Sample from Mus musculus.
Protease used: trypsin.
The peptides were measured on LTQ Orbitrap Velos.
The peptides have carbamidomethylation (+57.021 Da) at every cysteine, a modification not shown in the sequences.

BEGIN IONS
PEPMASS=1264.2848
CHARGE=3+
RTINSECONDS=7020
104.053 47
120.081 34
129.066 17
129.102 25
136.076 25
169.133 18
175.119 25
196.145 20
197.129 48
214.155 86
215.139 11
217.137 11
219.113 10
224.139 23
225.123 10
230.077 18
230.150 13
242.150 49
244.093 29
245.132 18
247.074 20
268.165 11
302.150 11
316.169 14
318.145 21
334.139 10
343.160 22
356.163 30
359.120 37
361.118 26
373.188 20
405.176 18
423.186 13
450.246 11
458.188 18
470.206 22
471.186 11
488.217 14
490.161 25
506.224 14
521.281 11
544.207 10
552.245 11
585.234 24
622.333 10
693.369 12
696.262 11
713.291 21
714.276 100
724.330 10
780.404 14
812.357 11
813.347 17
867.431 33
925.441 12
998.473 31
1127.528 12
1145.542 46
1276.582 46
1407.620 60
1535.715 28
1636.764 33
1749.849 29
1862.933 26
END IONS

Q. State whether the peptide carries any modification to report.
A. Nope.

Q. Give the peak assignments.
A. imm(M) 104.053, imm(F) 120.081, imm(Y) 136.076, y1 175.119, internal TI-H2O 197.129, a2 214.155, internal TI 215.139, internal LM-CO 217.137, internal AF 219.113, b2-H2O 224.139, b2-NH3 225.123, internal DN 230.077, internal TK 230.150, b2 242.150, internal NE 244.093, internal LM 245.132, internal MD 247.074, internal LMA 316.169, internal NEV 343.160, b3-NH3 356.163, internal DNE 359.120, internal MDN 361.118, b3 373.188, internal TSYA 423.186, y3 450.246, internal DNEV 458.188, b4-H2O 470.206, b4-NH3 471.186, b4 488.217, internal MDNE 490.161, y4 521.281, b5-NH3 585.234, y5 622.333, y6 693.369, b6-H2O 713.291, b6-NH3 714.276, y7 780.404, b7-H2O 812.357, b7-NH3 813.347, y8 867.431, b8-H2O 925.441, y9 998.473, b10-H2O 1127.528, b10 1145.542, y11 1276.582, y12 1407.620, y13 1535.715, y14 1636.764, y15 1749.849, y16 1862.933

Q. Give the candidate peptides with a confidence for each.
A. QLMDNEVLMAFTSYATIILTKMMFMSSATAFQR - very high, 99%

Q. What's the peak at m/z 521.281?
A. m/z: 521.281 | Ion: y4 | Description: the last 4 residues (AFQR), charge 1+